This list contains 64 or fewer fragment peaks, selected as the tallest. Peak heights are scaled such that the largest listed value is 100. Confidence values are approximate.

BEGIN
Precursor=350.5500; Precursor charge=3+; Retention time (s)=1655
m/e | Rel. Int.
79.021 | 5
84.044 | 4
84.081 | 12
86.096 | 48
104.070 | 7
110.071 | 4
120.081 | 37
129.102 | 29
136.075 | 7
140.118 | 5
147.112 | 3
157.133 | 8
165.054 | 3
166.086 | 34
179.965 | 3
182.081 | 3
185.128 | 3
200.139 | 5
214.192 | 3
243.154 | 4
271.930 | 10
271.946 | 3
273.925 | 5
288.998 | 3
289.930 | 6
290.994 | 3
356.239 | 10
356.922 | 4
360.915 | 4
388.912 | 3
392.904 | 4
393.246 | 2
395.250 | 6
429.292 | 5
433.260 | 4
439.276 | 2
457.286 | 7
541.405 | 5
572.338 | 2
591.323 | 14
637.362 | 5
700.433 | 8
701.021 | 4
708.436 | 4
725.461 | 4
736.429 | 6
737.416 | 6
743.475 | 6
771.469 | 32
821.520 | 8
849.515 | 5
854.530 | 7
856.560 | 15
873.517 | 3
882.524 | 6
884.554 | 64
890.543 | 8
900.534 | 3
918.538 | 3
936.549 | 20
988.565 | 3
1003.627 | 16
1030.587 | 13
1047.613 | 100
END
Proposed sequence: LAKKSKEVF
Est. probability: 0.99
Modifications: none
Molecular formula: C49H84N12O13
Matched intensity: 38%
Bonds covered: 5 of 8
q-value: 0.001
From protein: Histone-lysine N-methyltransferase SETD2 (SETD2, Q9BYW2)
Precursor neutral mass: 1048.628 Da
Fragment assignments: Imm-E-H2O 84.044, Imm-K-NH3 84.081, Imm-L/I 86.096, Imm-F 120.081, a2 157.133, y1 166.086, b2 185.128, b7++ 393.246, y7++ 433.260, y6 737.416, a8 856.560, b8 884.554, y8-H2O 918.538, y8 936.549

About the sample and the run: Organisms in this study: Homo sapiens and Human immunodeficiency virus 1. Which protease was used? None; the peptides were measured undigested. Tandem mass spectra were obtained on Q Exactive HF.